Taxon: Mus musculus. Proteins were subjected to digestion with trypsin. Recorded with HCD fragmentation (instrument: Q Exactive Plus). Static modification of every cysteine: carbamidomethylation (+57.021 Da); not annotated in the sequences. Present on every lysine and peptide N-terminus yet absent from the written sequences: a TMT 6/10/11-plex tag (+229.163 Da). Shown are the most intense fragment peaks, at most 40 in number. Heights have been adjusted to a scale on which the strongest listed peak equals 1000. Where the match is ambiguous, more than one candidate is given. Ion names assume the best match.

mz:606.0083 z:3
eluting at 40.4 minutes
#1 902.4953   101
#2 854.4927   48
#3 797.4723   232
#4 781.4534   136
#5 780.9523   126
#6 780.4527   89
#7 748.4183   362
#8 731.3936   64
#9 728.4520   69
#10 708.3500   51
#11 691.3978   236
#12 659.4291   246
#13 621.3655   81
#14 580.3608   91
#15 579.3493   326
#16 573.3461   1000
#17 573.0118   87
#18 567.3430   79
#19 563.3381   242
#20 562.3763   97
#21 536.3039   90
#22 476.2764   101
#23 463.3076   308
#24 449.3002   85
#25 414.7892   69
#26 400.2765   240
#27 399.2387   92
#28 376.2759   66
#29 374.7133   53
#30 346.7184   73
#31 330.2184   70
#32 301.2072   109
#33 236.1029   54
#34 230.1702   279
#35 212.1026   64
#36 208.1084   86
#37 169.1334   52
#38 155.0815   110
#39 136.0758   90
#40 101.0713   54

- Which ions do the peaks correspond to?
  y1 +K 376.28; y2 +C 536.30; y4 +GD 708.35; b3^2 +KIQ 414.79; b4-H3PO4^2 449.30; precursor-H3PO4^3 573.35; immonium Q 101.07; tag ion 230.17

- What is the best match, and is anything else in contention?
  KIQS(ph)LGDCK, confident

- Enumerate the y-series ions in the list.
  y1, y2 and y4.

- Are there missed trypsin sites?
  1 found, after K1.

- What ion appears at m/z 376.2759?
  Assignment for m/z 376.2759: y1, i.e. the last residue (K), charge 1+.

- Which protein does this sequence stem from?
  Alanine--tRNA ligase, cytoplasmic (Aars1, Q8BGQ7), residues 396 to 404.